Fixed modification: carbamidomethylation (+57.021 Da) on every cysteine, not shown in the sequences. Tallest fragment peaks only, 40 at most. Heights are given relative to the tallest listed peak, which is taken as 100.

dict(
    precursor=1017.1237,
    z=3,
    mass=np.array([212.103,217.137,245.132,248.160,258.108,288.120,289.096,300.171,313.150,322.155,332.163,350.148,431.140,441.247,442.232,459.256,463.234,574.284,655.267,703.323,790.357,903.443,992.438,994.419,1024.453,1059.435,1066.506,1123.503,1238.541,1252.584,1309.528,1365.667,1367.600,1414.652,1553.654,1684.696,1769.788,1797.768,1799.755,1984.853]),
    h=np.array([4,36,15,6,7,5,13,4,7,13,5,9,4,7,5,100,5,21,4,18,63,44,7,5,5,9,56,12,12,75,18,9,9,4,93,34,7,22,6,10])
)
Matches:
1. MISYGNRSDVDEADMIWYLSEDPNTK | 99%
Elemental formula: C131H197N33O47S2
Theoretical neutral mass: 3048.3481 Da
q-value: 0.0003
Protein match: CoA-binding protein (NVIE_003120, A0A060HMT2)
Taxon: Nitrososphaera viennensis
Peaks accounted for: 212.103 is internal-PN, 217.137 is a2, 245.132 is b2, 248.160 is y2, 300.171 is internal-IW, 313.150 is internal-PNT, 322.155 is internal-WY-CO, 332.163 is b3, 350.148 is internal-WY, 431.140 is internal-DEAD, 441.247 is y4-H2O, 442.232 is y4-NH3, 459.256 is y4, 463.234 is internal-IWY, 574.284 is y5, 703.323 is y6, 790.357 is y7, 903.443 is y8, 992.438 is b17^2, 1024.453 is b9, 1066.506 is y9, 1238.541 is b11, 1252.584 is y10, 1365.667 is y11, 1367.600 is b12, 1553.654 is b14, 1684.696 is b15, 1769.788 is a16, 1797.768 is b16

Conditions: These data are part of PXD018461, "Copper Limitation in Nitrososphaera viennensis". The sample comes from Nitrososphaera viennensis EN76. Protease for the digest: trypsin. These spectra were measured on Q Exactive Plus. Peaks come from MaxQuant's processed lists, in which most multiply charged fragments are given as 1+.